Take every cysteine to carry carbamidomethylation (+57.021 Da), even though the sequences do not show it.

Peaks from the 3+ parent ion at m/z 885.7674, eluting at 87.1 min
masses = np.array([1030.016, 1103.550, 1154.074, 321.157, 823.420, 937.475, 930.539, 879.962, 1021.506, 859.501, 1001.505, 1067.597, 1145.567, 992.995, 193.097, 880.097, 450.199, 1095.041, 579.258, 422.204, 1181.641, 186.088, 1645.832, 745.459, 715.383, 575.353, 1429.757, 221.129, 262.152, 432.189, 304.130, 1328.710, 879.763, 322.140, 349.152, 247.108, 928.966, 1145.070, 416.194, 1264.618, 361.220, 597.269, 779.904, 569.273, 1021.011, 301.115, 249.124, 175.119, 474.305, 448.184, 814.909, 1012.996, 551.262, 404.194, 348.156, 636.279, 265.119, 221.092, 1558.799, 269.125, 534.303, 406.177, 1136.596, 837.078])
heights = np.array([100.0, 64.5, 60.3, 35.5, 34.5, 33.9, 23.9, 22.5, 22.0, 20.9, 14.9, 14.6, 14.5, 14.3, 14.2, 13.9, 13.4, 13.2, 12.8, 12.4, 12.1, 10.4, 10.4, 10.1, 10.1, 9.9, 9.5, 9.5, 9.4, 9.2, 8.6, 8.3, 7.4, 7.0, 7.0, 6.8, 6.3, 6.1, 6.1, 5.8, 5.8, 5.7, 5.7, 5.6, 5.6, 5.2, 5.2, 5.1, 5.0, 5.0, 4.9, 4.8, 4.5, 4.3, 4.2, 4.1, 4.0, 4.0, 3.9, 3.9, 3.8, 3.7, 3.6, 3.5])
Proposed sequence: GAGYTFGQDISETFNHANGLTLVSR - confident
Matched intensity: 95%
Assigned peaks:
y(19)^2	1030.016
y(20)^2	1103.550
y(21)^2	1154.074
a(4)	321.157
y(15)^2	823.420
y(17)^2	937.475
y(9)	930.539
y(16)^2	879.962
y(19)-NH3^2	1021.506
y(8)	859.501
y(18)^2	1001.505
y(10)	1067.597
y(21)-NH3^2	1145.567
y(18)-NH3^2	992.995
internal GY-CO	193.097
prec-NH3^3	880.097
b(5)	450.199
y(20)-NH3^2	1095.041
b(6)-H2O	579.258
a(5)	422.204
y(11)	1181.641
b(3)	186.088
y(15)	1645.832
y(7)	745.459
y(13)^2	715.383
y(5)	575.353
y(13)	1429.757
internal TF-CO	221.129
y(2)	262.152
b(5)-H2O	432.189
internal GYT-H2O	304.130
y(12)	1328.710
prec-H2O^3	879.763
internal GYT	322.140
b(4)	349.152
internal YT-H2O	247.108
y(17)-NH3^2	928.966
y(21)-H2O^2	1145.070
y(3)	361.220
b(6)	597.269
y(14)^2	779.904
a(6)	569.273
y(19)-H2O^2	1021.011
internal GQD	301.115
internal TF	249.124
y(1)	175.119
y(4)	474.305
internal FGQD	448.184
y(15)-NH3^2	814.909
b(7)-H2O	636.279
internal YT	265.119
internal GY	221.092
y(14)	1558.799
y(10)^2	534.303

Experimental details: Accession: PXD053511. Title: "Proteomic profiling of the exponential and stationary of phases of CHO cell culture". Sample species: Cricetulus griseus. Conditions of this sample: strain: CHO-K1GS (non-antibody producing); material: cell pellet; medium: CD FortiCHO with 4 mM L-glutamine; treatment: cycloheximide before harvest; dose: 100 µg/ml for 5 min; time: 96 h (exponential phase). Cleaved with trypsin. Recorded with HCD fragmentation (instrument: Orbitrap Eclipse).